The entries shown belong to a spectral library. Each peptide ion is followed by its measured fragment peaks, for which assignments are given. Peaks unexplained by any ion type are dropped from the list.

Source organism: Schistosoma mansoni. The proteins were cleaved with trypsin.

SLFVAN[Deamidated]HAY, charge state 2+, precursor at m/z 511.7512
72.0813=10 "immonium V"
86.0971=32 "immonium L/I"
110.0717=18 "immonium H"
120.0810=68 "immonium F"
173.1284=100 "a2"
201.1233=26 "b2"
209.1035=10 "int(HA)"
219.1491=18 "int(FV-28)"
247.1445=5 "int(FV)"
253.0930=7 "int(N[Deamidated]H)"
324.1304=21 "int(AN[Deamidated]H)"
348.1923=6 "b3"
390.1772=12 "y3"
395.1675=20 "int(AN[Deamidated]HA)"
423.1985=6 "int(VAN[Deamidated]H)"
505.2053=5 "y4"
576.2408=25 "y5"
675.3097=9 "y6"
822.3779=13 "y7"
Assignment confidence: firm

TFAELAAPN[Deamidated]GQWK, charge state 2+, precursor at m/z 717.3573
101.0712=12 "immonium Q"
102.0551=11 "immonium E"
120.0808=68 "immonium F"
129.1022=33 "y1-18"
130.0862=13 "y1-17"
147.1127=19 "y1"
159.0915=16 "immonium W"
173.0918=8 "int(AE-28)"
191.1175=9 "int(FA-28)"
201.0867=21 "int(AE)"
219.1128=12 "int(FA)"
221.1280=99 "a2"
249.1222=60 "b2"
302.1499=9 "b3-18"
314.1712=13 "int(AEL)"
320.1600=27 "b3"
333.1917=21 "y2"
348.1542=9 "int(FAE)"
398.1664=19 "int(PN[Deamidated]GQ)"
449.2036=9 "b4"
518.2720=35 "y4"
633.2972=31 "y5"
730.3508=100 "y6"
801.3876=22 "y7"
872.4241=21 "y8"
985.5112=10 "y9"
Assignment confidence: firm

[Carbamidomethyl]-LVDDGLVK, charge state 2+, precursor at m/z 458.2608
72.0814=58 "immonium V"
84.0812=16 "immonium K-17"
86.0971=45 "immonium L/I"
129.1025=22 "y1-18"
130.0865=7 "y1-17"
143.1176=100 "a1"
147.1126=15 "y1"
242.1861=27 "a2"
246.1816=12 "y2"
286.1399=6 "int(DGL)"
288.0825=11 "int(DDG)"
401.1670=15 "int(DDGL)"
416.2874=10 "y4"
472.2407=8 "a4"
500.2348=7 "b4"
531.3127=9 "y5"
646.3407=48 "y6"
745.4070=20 "y7"
Assignment confidence: good